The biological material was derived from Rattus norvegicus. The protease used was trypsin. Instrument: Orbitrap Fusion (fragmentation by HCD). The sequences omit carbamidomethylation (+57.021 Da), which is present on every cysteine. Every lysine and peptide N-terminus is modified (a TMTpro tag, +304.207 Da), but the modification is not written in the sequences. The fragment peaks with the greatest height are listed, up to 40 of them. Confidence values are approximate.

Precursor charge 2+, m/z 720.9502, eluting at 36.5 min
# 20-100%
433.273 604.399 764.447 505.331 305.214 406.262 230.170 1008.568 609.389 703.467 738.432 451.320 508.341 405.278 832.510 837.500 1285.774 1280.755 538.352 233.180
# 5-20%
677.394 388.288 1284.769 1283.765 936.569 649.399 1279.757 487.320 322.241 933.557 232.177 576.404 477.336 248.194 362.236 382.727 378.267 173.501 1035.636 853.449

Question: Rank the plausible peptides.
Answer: TVVVETGK
Posterior probability: 99%

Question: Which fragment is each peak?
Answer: tag ion = 305.214 | a1 = 378.267 | b1 = 406.262 | y1 = 451.320 | a2 = 477.336 | b2-H2O = 487.320 | b2 = 505.331 | y2 = 508.341 | a3 = 576.404 | b3 = 604.399 | y3 = 609.389 | b4 = 703.467 | y4 = 738.432 | b5 = 832.510 | y5 = 837.500 | b6 = 933.557 | y6 = 936.569 | y7 = 1035.636

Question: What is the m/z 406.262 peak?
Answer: m/z 406.262 is labelled b1, which refers to the first residue (T), charge 1+.

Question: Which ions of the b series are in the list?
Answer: b1, b2, b3, b4, b5 and b6.